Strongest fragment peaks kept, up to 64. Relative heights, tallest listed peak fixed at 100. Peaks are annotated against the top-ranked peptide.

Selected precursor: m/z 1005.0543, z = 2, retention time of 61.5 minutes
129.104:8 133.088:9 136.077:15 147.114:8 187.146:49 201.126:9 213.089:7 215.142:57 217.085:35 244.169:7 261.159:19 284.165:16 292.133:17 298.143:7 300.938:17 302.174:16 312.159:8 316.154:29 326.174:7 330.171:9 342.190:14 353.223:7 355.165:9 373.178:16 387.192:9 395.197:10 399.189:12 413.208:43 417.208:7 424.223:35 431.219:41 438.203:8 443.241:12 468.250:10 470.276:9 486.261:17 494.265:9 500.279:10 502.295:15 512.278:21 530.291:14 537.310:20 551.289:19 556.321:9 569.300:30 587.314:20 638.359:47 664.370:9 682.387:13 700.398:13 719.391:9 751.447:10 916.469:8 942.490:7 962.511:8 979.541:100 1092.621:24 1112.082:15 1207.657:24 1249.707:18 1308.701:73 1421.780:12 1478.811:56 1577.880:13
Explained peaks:
mz,ion
147.11,y(1)
261.16,y(2)
424.22,y(3)
537.31,y(4)
638.36,y(5)
751.45,y(6)
979.54,y(8)
1092.62,y(9)
1207.66,y(10)
1308.70,y(11)
1421.78,y(12)
1478.81,y(13)
1577.88,y(14)
215.14,b(2)
302.17,b(3)
431.22,b(4)
530.29,b(5)
587.31,b(6)
700.40,b(7)
916.47,b(9)
129.10,y(1)-H2O
962.51,y(8)-NH3
284.17,b(3)-H2O
413.21,b(4)-H2O
512.28,b(5)-H2O
569.30,b(6)-H2O
682.39,b(7)-H2O
187.15,a(2)
502.30,a(5)
201.13,int. LS
217.09,int. SE
298.14,int. SEV-H2O
312.16,int. LSE-H2O
316.15,int. SEV
326.17,int. DIP
330.17,int. LSE
342.19,int. IPM
373.18,int. SEVG
387.19,int. GITD
443.24,int. PMIT
556.32,int. PMITI
719.39,int. PMITIY
136.08,immonium Y
Potential peptides:
- TLSEVGITDIPMITIYNK with an M+1 precursor | high, 90%
Mods: none | Elemental formula: C90H150N20O29S | Calculated monoisotopic mass: 2007.0598 Da | Matched intensity: 81% | Observed mass: 2008.094 Da (M+1 peak)

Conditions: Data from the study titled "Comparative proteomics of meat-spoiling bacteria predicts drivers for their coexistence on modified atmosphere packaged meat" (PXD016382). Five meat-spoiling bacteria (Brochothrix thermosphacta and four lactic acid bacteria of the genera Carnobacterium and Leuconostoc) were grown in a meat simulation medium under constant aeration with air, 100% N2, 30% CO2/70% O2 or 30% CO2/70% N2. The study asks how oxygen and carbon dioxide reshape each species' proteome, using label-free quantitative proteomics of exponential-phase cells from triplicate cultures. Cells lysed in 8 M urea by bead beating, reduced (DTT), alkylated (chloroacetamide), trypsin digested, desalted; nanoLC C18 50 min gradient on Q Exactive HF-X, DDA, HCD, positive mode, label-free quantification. Experimental condition: material: bacterial cells; medium: meat simulation medium; time: exponential growth phase. Enzyme used for proteolysis: trypsin. Data were collected with HCD fragmentation on Q Exactive HF-X.